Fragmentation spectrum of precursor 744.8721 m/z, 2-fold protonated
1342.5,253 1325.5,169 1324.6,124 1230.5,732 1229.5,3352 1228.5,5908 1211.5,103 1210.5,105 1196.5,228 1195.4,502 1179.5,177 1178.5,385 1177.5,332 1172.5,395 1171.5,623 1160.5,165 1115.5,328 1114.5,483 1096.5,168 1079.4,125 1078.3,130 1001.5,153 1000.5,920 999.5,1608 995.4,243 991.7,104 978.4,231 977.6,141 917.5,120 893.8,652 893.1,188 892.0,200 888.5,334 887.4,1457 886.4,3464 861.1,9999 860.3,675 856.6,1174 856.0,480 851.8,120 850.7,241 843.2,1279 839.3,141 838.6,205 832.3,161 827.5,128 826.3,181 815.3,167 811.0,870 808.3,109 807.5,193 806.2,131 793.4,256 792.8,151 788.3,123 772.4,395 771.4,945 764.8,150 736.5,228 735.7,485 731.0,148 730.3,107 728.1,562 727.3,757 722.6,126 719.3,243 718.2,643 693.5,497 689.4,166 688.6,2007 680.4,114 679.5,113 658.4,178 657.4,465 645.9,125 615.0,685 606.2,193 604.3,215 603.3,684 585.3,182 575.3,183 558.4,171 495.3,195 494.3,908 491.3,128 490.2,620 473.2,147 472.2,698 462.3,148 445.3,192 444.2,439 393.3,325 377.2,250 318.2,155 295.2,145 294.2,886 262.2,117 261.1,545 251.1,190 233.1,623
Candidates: {"LFGGDIDNYTVFK": "99%"}
Mods: none | Elemental formula: C70H101N15O21 | Precursor mass error: +0.0 ppm | Matched intensity: 55% | Bonds covered: 12 of 12 | Protein match: Bet v I/Major latex protein domain-containing protein (KIW84_044650, A0A9D4XIB7) | Precursor neutral mass: 1487.730 Da
Matched peaks:
294.2  y(2) +FK
393.3  y(3) +V
494.3  y(4) +T
657.4  y(5) +Y
771.4  y(6) +N
886.4  y(7) +D
999.5  y(8) +I
1114.5  y(9) +D
1171.5  y(10) +G
1228.5  y(11) +G
615.0  y(11)++
688.6  y(12)++ +F
261.1  b(2) +LF
490.2  b(5) +GGD
603.3  b(6) +I
718.2  b(7) +D
995.4  b(9) +NY
1195.4  b(11) +TV
1342.5  b(12) +F
472.2  b(5)-H2O
978.4  b(9)-NH3
1177.5  b(11)-H2O
1178.5  b(11)-NH3
233.1  a(2)
473.2  b(5)-H2O isotope
491.3  b(5) isotope
495.3  y(4) isotope
604.3  b(6) isotope
658.4  y(5) isotope
719.3  b(7) isotope
772.4  y(6) isotope
887.4  y(7) isotope
1000.5  y(8) isotope
1115.5  y(9) isotope
1172.5  y(10) isotope
1179.5  b(11)-NH3 isotope
1196.5  b(11) isotope
1229.5  y(11) isotope

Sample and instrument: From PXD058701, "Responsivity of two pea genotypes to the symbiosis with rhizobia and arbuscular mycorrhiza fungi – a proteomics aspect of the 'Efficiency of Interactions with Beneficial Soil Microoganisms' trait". The sample was sourced from Lathyrus oleraceus. Sample details: strain: k-3358 (low responsive); material: root; treatment: non-inoculated control; time: 4 weeks growth; medium: non-sterile soil. enzyme=trypsin. Instrument used: LTQ Orbitrap. Fragmentation used: CID. The fragment scans are low resolution (about ±0.5 m/z).